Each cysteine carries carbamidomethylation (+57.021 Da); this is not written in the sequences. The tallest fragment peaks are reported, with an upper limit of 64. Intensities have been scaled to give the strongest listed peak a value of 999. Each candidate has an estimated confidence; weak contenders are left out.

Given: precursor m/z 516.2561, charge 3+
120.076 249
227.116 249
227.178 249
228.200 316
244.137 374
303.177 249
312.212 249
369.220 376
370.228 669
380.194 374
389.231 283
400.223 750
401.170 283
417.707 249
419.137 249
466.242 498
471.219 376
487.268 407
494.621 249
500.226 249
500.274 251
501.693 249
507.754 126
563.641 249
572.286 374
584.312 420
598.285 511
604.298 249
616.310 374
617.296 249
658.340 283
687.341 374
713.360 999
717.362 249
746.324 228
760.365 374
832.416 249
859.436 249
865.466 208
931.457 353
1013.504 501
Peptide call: ARQDIEFAESPAGR (prob. 0.99)
Mods: none | Elemental formula: C65H103N21O23 | Monoisotopic mass: 1545.7536 Da | Precursor error: -4.6 ppm | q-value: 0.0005 | Observed mass: 1545.746 Da | Stretches of unproven order: A1-I5, A12-R14
Explained peaks:
m/z 303.177: y3
m/z 400.223: y4
m/z 487.268: y5
m/z 244.137: y5 2+
m/z 616.310: y6
m/z 687.341: y7
m/z 417.707: y8 2+
m/z 584.312: b5
m/z 713.360: b6
m/z 931.457: b8
m/z 466.242: b8 2+
m/z 598.285: y6-H2O
m/z 227.116: b4-H2O 2+

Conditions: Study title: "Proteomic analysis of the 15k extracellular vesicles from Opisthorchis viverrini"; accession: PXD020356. Sample from Opisthorchis viverrini. The study characterises the proteome of the larger extracellular vesicles (microvesicles pelleting at 15,000 g) released by the liver fluke Opisthorchis viverrini. Vesicles were split into surface-exposed peptides, luminal cargo and membrane-associated proteins, and each fraction was analysed by LC-MS/MS. Sample details: material: extracellular vesicles pelleting at 15,000 g (microvesicles); extract: EV cargo (luminal) proteins. Enzyme used for proteolysis: trypsin. The experiment used TripleTOF 6600 as its mass spectrometer.